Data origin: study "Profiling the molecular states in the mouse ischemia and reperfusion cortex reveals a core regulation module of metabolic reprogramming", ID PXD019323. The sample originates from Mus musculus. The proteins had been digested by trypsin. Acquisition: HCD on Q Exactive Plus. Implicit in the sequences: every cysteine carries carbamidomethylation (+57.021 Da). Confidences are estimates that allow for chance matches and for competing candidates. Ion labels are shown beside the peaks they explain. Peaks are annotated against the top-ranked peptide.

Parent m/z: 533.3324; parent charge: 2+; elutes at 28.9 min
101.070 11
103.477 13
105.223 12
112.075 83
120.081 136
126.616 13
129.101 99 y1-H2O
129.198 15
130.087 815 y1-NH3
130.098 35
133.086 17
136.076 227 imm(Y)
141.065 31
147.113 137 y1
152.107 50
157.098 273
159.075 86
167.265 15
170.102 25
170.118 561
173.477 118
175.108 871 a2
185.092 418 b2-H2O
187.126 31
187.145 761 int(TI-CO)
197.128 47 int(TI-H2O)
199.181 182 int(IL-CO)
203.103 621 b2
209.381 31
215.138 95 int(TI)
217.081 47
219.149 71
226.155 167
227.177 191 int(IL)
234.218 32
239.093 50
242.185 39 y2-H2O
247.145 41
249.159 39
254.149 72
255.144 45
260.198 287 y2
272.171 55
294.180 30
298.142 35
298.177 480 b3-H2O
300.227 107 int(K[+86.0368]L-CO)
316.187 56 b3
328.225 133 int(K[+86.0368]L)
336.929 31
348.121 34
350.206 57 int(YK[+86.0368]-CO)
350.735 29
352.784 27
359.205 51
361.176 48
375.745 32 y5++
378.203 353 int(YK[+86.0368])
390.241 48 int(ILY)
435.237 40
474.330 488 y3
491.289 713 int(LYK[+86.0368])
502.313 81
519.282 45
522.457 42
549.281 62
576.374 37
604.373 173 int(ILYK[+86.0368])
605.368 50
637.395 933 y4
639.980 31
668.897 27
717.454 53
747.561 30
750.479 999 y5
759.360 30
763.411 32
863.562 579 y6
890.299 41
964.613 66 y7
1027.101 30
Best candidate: TTILYK[+86.0368]LK
Certainty: probable, 90%
Alternatives: none in contention
Mods: hydroxyisobutyrylation on K6
Formula: C51H88N10O14
Monoisotopic mass: 1064.6481 Da
Matched intensity: 76%
Cleavages seen: 7 of 7
Neutral mass: 1064.650 Da